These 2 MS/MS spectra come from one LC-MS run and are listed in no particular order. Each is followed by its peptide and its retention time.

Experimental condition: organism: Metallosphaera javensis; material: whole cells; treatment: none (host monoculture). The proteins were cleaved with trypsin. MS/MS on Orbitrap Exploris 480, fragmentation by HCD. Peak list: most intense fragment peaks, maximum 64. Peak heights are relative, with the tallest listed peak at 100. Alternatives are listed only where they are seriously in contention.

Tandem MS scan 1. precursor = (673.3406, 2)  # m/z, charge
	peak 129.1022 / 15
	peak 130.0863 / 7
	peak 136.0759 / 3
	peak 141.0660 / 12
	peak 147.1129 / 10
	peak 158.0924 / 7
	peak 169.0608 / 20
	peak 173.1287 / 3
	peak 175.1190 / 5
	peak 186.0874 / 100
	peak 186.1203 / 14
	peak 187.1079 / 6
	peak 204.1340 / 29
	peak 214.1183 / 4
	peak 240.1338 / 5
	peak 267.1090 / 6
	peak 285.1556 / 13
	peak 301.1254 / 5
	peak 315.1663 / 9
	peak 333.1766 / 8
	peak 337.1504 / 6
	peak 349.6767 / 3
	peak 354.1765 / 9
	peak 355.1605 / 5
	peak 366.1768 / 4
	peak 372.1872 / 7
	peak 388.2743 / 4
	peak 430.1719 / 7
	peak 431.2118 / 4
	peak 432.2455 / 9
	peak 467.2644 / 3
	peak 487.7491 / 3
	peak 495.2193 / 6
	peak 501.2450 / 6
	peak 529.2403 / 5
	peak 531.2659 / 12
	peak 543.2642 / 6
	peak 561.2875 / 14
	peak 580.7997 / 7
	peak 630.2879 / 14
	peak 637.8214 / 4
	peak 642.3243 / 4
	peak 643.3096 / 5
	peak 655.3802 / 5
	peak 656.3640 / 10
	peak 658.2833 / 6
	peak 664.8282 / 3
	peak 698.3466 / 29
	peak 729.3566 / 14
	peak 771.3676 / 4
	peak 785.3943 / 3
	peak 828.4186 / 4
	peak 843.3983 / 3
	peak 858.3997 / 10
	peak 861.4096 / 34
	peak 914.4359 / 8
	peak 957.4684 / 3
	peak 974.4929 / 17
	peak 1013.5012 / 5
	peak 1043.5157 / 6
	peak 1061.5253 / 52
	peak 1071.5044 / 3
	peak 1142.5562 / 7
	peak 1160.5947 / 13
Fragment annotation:
129.1022	y(1)-H2O
130.0863	y(1)-NH3
136.0759	Imm-Y
147.1129	y(1)
158.0924	a(2)
169.0608	b(2)-NH3
186.0874	b(2)
187.1079	y(2)-NH3
204.1340	y(2)
214.1183	int. NV
267.1090	int. HE
285.1556	b(3)
315.1663	y(3)-H2O
333.1766	y(3)
349.6767	y(6) 2+
354.1765	b(4)-H2O
355.1605	b(4)-NH3
366.1768	int. HEV
372.1872	b(4)
430.1719	int. YHE
431.2118	y(7) 2+
432.2455	y(4)
467.2644	b(5)-H2O
487.7491	y(8) 2+
495.2193	int. HEVE
501.2450	int. SLYH
529.2403	int. YHEV
531.2659	y(9) 2+
561.2875	y(5)
580.7997	y(10) 2+
637.8214	y(11) 2+
664.8282	prec-NH3 2+
698.3466	y(6)
785.3943	b(7)
843.3983	y(7)-H2O
861.4096	y(7)
914.4359	b(8)
957.4684	y(8)-NH3
974.4929	y(8)
1013.5012	b(9)
1043.5157	y(9)-H2O
1061.5253	y(9)
1142.5562	b(10)
1160.5947	y(10)
Shortlist:
* ANVSLYHEVEGK	firm
Elution time: 28.9 minutes

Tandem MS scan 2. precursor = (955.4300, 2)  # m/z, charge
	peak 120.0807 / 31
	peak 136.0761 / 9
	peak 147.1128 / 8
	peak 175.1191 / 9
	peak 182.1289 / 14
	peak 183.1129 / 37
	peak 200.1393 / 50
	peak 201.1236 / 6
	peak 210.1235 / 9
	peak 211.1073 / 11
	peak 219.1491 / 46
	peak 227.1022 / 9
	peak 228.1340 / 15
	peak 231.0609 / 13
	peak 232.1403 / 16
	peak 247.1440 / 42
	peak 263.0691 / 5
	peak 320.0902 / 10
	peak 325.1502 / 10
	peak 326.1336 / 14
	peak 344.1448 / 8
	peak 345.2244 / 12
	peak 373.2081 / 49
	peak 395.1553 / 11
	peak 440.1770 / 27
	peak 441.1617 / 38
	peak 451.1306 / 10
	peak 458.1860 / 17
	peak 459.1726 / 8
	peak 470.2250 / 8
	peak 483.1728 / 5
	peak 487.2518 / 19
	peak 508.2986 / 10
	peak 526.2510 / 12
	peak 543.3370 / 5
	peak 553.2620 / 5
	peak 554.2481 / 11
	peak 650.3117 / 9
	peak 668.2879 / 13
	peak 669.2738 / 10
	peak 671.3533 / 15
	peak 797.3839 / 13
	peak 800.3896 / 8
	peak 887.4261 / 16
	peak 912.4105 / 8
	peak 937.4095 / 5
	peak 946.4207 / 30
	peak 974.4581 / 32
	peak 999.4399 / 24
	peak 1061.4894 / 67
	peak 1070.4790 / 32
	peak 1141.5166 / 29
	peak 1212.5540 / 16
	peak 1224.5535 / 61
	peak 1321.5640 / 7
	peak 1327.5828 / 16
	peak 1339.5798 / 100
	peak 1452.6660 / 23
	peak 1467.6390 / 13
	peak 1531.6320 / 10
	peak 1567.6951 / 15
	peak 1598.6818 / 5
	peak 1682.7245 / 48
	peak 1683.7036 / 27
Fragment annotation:
136.0761	Imm-Y
175.1191	y(1)
200.1393	a(2)
210.1235	b(2)-H2O
211.1073	b(2)-NH3
228.1340	b(2)
231.0609	int. DD
232.1403	y(2)
325.1502	b(3)-H2O
326.1336	b(3)-NH3
344.1448	int. DDI
345.2244	y(3)
440.1770	b(4)-H2O
441.1617	b(4)-NH3
458.1860	b(4)
459.1726	int. DDID
553.2620	b(5)-H2O
554.2481	b(5)-NH3
668.2879	b(6)-H2O
669.2738	b(6)-NH3
671.3533	y(5)
800.3896	y(6)
887.4261	y(7)
946.4207	prec-H2O 2+
974.4581	y(8)
1061.4894	y(9)
1224.5535	y(10)
1321.5640	y(11)-H2O
1339.5798	y(11)
1452.6660	y(12)
1567.6951	y(13)
1682.7245	y(14)
Shortlist:
* QVDDIDYSSSEYYLGR	firm
Elution time: 53.3 minutes